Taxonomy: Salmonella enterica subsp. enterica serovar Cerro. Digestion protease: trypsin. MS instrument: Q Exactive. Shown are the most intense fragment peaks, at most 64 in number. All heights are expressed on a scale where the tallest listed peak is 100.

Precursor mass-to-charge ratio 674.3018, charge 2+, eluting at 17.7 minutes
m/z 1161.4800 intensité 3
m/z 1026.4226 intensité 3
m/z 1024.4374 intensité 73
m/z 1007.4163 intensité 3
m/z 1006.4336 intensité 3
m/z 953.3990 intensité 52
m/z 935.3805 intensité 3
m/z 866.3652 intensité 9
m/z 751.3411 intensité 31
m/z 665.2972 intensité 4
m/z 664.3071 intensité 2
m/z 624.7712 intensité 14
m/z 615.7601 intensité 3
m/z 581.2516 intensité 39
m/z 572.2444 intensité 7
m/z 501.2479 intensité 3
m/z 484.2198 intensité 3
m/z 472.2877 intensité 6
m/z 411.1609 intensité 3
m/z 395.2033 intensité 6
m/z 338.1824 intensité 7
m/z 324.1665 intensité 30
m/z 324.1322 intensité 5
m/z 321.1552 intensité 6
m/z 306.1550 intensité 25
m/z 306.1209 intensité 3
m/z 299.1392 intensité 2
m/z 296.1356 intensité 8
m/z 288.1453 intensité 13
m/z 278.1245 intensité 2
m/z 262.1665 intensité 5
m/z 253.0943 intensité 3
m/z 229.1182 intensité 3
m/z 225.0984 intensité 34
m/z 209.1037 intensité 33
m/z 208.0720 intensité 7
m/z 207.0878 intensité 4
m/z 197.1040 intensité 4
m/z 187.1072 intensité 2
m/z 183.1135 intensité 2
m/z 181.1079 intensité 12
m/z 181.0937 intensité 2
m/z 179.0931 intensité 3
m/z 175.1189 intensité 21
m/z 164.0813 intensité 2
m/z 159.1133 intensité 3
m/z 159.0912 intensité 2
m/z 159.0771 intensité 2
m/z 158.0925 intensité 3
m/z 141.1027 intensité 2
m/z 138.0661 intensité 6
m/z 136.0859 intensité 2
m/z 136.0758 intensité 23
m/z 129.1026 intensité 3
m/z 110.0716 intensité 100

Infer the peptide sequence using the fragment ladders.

From precursor m/z 674.3018 and charge 2+, the neutral mass comes to 1346.589 Da.

y-ion ladder, read starting at the C-terminus, from H2O plus a proton (19.018):
y1 175.1189: +156.1011 = R
y2 338.1824: +163.0635 = Y
y3 501.2479: +163.0655 = Y
y4 664.3071: +163.0592 = Y
y5 751.3411: +87.0340 = S
y6 866.3652: +115.0241 = D
y7 953.3990: +87.0338 = S
y8 1024.4374: +71.0384 = A
MH+ - last y ion: 323.16 = a gap of unknown composition

Beginning at a proton (1.007), read the b ions from the N-terminus:
b2 187.1072: +186.0999 = tentatively S + V, order unknown
b3 324.1665: +137.0593 = H
b4 395.2033: +71.0368 = A

From these steps alone: <186.0999>HASDSYYYR.

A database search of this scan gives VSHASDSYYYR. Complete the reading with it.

186.0999 = VS (calculated 186.100)
Its calculated mass is 1346.589 Da, and the precursor gives 1346.589.

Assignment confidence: confident
Peak annotations: Imm-H = 110.0716 | y8+ = 1024.4374 | y7+ = 953.3990 | y9++ = 581.2516 | internal SH = 225.0984 | internal HA = 209.1037 | y5+ = 751.3411 | b3+ = 324.1665 | b3-H2O+ = 306.1550 | Imm-Y = 136.0758 | y1+ = 175.1189 | y10++ = 624.7712 | internal HA-CO = 181.1079 | y6+ = 866.3652 | internal SHA = 296.1356 | y9-H2O++ = 572.2444 | y2+ = 338.1824 | b4+ = 395.2033 | y2-NH3+ = 321.1552 | internal SH-CO = 197.1040 | internal SH-H2O = 207.0878 | precursor-H2O++ = 665.2972 | a2+ = 159.1133 | y10-H2O++ = 615.7601 | y3-NH3+ = 484.2198 | internal HASD = 411.1609 | y1-NH3+ = 158.0925 | y8-H2O+ = 1006.4336 | y3+ = 501.2479 | y8-NH3+ = 1007.4163 | y7-H2O+ = 935.3805 | y4+ = 664.3071 | internal AS = 159.0771 | internal SHA-H2O = 278.1245 | b2+ = 187.1072